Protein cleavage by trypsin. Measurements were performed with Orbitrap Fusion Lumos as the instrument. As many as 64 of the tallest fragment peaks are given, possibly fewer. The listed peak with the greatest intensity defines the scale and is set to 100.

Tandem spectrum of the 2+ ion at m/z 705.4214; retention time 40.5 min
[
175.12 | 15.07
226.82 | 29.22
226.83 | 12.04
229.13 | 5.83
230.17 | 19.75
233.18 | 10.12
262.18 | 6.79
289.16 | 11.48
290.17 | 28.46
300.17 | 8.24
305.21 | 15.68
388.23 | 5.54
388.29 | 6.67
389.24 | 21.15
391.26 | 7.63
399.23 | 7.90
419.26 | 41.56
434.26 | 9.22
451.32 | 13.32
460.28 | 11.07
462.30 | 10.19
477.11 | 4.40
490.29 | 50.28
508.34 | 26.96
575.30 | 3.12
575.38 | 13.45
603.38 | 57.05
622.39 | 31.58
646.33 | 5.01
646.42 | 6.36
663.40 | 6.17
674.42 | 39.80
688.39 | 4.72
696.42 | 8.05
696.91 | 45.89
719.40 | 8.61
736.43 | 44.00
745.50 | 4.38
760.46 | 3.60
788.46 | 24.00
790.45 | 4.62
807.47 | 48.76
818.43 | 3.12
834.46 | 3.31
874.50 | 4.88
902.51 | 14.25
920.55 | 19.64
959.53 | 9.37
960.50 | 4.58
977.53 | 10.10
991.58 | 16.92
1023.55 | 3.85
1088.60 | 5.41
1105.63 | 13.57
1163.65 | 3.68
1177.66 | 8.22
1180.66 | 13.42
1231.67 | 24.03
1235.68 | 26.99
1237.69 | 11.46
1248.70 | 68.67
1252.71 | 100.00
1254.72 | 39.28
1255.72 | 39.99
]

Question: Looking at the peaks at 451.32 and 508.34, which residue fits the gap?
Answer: Peak-to-peak difference 57.02; matches glycine (G), residue mass 57.02.

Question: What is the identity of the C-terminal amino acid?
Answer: Residue: lysine (K).

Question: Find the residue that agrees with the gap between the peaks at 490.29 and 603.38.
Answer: The match is leucine or isoleucine (L/I): gap 113.09, residue mass 113.08.

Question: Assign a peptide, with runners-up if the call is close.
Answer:
* [TMTpro]-NALANNGK[TMTpro], 99%

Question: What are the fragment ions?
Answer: 305.21 [cleaved tag]; 391.26 [a(1)]; 419.26 [b(1)]; 451.32 [y(1)]; 462.30 [a(2)]; 490.29 [b(2)]; 508.34 [y(2)]; 575.38 [a(3)]; 603.38 [b(3)]; 622.39 [y(3)]; 646.42 [a(4)]; 674.42 [b(4)]; 696.42 [parent-H2O++]; 696.91 [parent-NH3++]; 719.40 [y(4)-NH3]; 736.43 [y(4)]; 760.46 [a(5)]; 788.46 [b(5)]; 807.47 [y(5)]; 874.50 [a(6)]; 902.51 [b(6)]; 920.55 [y(6)]; 959.53 [b(7)]; 991.58 [y(7)]

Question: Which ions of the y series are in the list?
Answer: y1, y2, y3, y4, y5, y6 and y7.

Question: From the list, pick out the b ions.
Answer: b1, b2, b3, b4, b5, b6 and b7.

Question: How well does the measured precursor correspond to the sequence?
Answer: The deviation from the calculated m/z of 705.4215 is -0.1 ppm.

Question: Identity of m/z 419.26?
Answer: The peak at m/z 419.26 comes from b(1), that is, the first residue (N), charge 1+.